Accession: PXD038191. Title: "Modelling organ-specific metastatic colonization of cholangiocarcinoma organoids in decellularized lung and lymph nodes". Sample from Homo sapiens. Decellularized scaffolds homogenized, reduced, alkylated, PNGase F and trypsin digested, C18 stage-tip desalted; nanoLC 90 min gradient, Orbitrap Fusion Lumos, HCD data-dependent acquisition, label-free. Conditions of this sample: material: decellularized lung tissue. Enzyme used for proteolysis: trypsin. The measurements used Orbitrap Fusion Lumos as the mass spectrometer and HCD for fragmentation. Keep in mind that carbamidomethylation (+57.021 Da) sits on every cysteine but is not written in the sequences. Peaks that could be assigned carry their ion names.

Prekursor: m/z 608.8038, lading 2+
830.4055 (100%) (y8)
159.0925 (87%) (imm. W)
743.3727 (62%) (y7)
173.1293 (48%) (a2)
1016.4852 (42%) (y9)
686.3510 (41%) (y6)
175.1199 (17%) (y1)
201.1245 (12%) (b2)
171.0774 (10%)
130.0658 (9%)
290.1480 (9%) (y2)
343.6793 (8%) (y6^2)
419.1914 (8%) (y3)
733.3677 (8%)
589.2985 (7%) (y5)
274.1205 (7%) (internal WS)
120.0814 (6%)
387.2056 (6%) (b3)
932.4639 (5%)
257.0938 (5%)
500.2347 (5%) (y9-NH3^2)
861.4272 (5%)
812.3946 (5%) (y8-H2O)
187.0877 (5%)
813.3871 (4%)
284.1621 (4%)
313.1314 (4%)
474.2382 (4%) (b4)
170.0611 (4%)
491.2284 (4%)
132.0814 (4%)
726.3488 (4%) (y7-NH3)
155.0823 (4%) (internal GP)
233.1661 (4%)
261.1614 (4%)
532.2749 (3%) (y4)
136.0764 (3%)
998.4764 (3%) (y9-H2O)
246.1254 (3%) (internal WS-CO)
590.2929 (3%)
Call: SLWSGPGLEDR
Estimated probability: 99%
Molecular formula: C53H81N15O18
Calculated monoisotopic mass: 1215.5884 Da
Matched intensity: 84%
Cleavages seen: 9 of 10
Organism: Homo sapiens
Stretches of unproven order: S1-L2